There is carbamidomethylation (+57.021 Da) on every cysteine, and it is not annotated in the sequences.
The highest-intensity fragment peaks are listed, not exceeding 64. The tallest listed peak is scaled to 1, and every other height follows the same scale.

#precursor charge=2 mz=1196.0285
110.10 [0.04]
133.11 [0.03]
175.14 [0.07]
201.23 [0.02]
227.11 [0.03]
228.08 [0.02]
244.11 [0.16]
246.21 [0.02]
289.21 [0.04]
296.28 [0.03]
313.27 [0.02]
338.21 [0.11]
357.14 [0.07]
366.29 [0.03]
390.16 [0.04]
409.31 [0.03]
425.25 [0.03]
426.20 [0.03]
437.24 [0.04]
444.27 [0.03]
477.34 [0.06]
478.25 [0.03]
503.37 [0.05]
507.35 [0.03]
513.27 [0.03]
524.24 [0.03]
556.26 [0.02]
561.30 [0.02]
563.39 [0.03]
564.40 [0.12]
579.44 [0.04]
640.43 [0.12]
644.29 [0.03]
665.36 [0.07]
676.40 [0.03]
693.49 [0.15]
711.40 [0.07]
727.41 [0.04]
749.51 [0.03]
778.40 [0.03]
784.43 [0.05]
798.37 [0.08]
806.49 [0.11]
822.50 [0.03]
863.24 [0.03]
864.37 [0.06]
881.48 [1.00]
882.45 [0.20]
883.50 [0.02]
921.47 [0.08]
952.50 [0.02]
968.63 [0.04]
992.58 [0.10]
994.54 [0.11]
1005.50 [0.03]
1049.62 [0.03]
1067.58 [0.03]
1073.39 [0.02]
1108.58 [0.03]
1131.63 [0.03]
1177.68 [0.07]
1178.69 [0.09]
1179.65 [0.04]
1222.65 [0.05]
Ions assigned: 175.14 y1+, 289.21 y2+, 390.16 y3+, 477.34 y4+, 564.40 y5+, 727.41 y6+, 784.43 y7+, 881.48 y8+, 994.54 y9+, 1108.58 y10+, 1222.65 y12+, 227.11 b2-H2O+, 1005.50 b9-NH3+, 478.25 y4+ isotope, 882.45 y8+ isotope
Top hit: DELSNSQTFM[Oxidation]GGNIPGYSSTNR
Probability correct: 50%
Could also be: DQLSNSQTFM[Oxidation]GGNIPGYSSTNR via the M+1 peak, probability 45%
Another sequence also explains some of the peaks.

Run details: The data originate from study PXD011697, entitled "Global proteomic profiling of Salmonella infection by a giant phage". For digestion, trypsin was used. Acquisition instrument: Orbitrap Fusion Lumos. Fragment tolerance: 0.5 m/z.